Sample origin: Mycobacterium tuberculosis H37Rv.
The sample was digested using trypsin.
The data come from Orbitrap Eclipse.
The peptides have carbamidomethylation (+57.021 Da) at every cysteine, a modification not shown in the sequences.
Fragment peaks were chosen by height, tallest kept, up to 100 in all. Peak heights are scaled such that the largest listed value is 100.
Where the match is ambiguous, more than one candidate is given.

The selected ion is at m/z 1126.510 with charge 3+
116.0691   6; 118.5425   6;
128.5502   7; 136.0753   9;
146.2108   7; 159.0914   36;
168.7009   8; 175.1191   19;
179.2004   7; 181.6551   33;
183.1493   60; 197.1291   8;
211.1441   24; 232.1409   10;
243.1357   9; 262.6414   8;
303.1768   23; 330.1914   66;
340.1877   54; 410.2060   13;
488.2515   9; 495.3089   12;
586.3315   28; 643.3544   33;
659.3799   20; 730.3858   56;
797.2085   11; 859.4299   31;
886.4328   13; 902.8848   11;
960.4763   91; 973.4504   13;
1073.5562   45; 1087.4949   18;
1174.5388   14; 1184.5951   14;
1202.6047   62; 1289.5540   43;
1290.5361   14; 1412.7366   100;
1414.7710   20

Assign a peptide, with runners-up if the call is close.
{"RPLQSSGCSNSDSCWDGAPIEITESGPSVAGR": "99%"}

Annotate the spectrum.
* 159.0914 = immonium W
* 175.1191 = y1
* 183.1493 = int(PL-CO)
* 211.1441 = int(PL)
* 232.1409 = y2
* 243.1357 = int(IE)
* 303.1768 = y3
* 340.1877 = int(PIE)
* 495.3089 = b4
* 586.3315 = y6
* 643.3544 = y7
* 730.3858 = y8
* 859.4299 = y9
* 960.4763 = y10
* 973.4504 = b9
* 1073.5562 = y11
* 1087.4949 = b10
* 1174.5388 = b11
* 1184.5951 = y12-H2O
* 1202.6047 = y12
* 1289.5540 = b12
* 1412.7366 = y14

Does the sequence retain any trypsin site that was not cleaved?
The peptide contains none.

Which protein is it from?
Carboxylesterase/phospholipase LipF (lipF, O06350), residues 8 to 39.

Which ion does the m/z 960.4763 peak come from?
The annotation at m/z 960.4763 is y10, which stands for the last 10 residues (TESGPSVAGR), charge 1+.